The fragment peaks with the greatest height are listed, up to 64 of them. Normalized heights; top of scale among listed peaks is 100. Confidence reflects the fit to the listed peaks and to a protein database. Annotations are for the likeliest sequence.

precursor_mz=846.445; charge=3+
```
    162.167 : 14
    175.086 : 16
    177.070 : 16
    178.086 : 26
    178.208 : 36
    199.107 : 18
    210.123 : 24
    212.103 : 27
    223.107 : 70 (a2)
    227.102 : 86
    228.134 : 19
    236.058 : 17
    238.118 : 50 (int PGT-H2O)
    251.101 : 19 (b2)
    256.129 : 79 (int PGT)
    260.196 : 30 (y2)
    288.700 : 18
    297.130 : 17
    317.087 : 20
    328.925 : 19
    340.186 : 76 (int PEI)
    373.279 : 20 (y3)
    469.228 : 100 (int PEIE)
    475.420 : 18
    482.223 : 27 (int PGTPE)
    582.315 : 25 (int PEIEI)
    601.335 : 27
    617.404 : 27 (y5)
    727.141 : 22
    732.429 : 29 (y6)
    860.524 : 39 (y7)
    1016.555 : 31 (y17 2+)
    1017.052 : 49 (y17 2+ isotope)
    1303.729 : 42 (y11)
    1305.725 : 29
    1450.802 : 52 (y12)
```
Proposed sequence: YSPGTPEIEIFTENVKDMILIK [90%]
Mods: none
Elemental formula: C116H185N25O36S
Monoisotopic mass: 2536.3135 Da
Matched intensity: 62%
Bonds covered: 9 of 21
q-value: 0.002
Protein's organism: Flavobacterium johnsoniae

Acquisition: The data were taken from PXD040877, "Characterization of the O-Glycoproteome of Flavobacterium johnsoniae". Sample species: Flavobacterium johnsoniae UW101. Sample conditions: strain: UW101; extract: SDS-PAGE gel bands, trypsin digest. Digestion was done with trypsin. Measurements were performed with Orbitrap Fusion Lumos as the instrument.